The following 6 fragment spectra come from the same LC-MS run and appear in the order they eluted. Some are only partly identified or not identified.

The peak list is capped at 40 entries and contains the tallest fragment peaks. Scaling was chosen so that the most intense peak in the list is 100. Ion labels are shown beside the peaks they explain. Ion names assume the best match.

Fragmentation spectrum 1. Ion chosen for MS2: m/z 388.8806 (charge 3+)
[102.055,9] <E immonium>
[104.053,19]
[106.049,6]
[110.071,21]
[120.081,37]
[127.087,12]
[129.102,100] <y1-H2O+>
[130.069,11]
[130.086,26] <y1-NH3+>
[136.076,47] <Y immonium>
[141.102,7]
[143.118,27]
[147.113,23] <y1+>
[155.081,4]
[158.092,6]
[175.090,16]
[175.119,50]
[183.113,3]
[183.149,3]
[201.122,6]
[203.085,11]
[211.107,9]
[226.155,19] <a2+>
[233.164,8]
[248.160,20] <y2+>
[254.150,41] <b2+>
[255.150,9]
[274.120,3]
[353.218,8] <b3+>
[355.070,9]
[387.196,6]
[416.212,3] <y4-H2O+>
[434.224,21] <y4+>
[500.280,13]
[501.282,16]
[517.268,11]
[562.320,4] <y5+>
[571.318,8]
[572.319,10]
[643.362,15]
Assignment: (+26)-VQVSYKGETK (confidence 90%)
Precursor mass error: +1.1 ppm; Share of listed intensity explained: 47%

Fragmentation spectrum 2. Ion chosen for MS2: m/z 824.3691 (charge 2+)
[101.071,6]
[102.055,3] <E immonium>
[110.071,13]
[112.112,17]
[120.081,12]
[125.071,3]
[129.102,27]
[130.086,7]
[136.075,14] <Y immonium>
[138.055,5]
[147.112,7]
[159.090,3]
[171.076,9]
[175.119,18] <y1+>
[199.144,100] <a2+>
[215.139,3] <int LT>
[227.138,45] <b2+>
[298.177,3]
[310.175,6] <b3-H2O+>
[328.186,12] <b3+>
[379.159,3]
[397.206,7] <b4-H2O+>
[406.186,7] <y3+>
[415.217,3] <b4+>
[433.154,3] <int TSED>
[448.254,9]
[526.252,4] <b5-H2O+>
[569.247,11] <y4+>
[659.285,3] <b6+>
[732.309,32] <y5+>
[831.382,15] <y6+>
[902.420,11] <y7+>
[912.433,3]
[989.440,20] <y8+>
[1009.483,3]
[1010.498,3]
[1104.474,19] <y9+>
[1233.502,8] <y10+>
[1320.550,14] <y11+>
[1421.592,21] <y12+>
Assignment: (+26)-SLTSEDSAVYYC(cam)AR (confidence 75%)

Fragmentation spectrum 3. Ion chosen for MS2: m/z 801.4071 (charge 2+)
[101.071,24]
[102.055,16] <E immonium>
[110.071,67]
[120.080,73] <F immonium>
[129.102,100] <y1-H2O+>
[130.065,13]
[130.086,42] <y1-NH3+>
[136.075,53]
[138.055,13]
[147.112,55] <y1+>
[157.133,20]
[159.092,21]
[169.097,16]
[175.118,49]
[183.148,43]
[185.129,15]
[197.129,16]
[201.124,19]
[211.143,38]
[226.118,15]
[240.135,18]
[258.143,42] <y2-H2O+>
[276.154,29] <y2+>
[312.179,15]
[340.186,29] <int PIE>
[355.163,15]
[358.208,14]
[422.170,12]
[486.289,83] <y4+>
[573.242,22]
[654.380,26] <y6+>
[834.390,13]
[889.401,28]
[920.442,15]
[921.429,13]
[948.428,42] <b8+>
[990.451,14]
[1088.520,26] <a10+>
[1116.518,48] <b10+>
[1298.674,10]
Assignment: (ac)-C(cam)RVNSAAFPAPIEK (confidence 30%)

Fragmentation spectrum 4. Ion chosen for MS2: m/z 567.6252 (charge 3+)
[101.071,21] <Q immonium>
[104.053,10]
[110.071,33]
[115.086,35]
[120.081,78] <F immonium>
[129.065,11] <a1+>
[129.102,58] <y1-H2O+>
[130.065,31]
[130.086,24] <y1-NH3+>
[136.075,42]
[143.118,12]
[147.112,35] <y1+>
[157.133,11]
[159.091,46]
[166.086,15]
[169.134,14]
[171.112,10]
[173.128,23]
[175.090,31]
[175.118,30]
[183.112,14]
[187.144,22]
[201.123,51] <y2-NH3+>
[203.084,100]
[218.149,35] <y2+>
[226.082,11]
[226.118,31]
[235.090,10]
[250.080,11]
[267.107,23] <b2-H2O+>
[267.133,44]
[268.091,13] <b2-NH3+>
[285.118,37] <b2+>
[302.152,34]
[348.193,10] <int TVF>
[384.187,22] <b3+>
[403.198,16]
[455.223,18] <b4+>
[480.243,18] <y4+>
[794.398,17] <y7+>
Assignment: (ac)-NQVALNPQNTVFDAK (confidence 80%)

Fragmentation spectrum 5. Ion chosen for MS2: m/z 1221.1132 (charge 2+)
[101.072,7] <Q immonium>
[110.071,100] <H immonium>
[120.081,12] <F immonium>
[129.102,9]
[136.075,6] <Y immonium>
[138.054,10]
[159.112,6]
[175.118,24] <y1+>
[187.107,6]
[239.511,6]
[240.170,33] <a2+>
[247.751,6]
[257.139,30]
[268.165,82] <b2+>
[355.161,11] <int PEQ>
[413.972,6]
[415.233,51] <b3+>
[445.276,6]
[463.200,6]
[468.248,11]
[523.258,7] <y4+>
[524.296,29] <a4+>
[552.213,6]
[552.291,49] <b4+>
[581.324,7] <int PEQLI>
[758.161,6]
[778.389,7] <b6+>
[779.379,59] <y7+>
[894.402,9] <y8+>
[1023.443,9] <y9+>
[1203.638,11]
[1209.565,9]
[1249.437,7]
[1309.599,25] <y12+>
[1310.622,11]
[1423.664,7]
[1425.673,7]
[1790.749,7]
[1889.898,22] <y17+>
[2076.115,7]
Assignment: (+26)-QLFHPEQLITGKEDAANNYAR (confidence 90%)
Precursor mass error: -0.7 ppm; Share of listed intensity explained: 75%

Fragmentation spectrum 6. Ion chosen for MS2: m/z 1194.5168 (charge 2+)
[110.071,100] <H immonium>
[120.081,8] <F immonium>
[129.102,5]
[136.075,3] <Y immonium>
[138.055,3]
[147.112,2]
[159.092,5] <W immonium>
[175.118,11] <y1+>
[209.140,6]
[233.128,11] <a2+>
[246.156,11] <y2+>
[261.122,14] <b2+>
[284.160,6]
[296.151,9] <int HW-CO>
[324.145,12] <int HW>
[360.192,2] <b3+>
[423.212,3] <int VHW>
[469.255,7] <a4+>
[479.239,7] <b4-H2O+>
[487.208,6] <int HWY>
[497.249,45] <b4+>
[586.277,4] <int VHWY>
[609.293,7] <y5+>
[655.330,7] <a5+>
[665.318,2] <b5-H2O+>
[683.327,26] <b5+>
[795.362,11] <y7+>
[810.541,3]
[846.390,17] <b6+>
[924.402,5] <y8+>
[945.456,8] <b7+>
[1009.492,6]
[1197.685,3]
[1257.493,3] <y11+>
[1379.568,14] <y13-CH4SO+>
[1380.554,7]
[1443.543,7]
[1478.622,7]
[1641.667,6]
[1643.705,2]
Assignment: (ac)-AFVHWYVGEGM(ox)EEGEFSEAR (confidence 85%)
Precursor mass error: +1.1 ppm; Share of listed intensity explained: 85%

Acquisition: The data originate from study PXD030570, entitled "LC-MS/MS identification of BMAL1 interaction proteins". Origin (species): Homo sapiens. Pull-down proteins separated by gel; bands excised and in-gel digested; nanoLC (Easy nLC 1000) coupled to Q Exactive, data-dependent acquisition, MS1 resolution 70,000, m/z 300–1600. Peptides were generated by digestion with trypsin. The fragmentation method was HCD, and the measurements were made on Q Exactive.